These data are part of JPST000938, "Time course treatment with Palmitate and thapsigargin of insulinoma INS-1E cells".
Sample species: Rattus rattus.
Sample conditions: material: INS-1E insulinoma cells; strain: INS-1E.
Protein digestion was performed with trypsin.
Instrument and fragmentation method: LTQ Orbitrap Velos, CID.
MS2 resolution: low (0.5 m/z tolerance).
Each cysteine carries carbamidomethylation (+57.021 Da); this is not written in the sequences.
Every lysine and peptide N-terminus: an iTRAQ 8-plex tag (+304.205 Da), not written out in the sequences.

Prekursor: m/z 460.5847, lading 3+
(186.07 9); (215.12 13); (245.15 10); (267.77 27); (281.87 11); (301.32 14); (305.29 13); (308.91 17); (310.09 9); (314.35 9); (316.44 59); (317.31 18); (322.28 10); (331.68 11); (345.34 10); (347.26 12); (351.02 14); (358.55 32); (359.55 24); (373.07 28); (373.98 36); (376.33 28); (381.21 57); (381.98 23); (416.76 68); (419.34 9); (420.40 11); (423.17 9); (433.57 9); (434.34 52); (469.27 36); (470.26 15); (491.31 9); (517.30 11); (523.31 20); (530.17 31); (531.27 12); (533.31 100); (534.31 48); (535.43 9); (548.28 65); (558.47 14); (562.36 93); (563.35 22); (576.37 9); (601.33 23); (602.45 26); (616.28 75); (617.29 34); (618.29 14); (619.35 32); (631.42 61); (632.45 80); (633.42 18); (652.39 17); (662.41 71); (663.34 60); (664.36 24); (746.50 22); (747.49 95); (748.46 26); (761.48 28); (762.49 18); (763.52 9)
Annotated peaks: 347.26 (y3); 416.76 (b5++); 434.34 (y4); 517.30 (b7++); 533.31 (b2); 534.31 (b2 iso1); 548.28 (y5); 619.35 (y6); 662.41 (b3); 761.48 (b4)
Ranking:
#1 DLEVANSTAR	99%
PTMs: only the fixed ones
Mass error: -2.6 ppm
Intensity explained: 26%
Cleavages seen: 6 of 9
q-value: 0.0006
Neutral mass: 1378.732 Da
Order taken from the database: D1-L2, T8-R10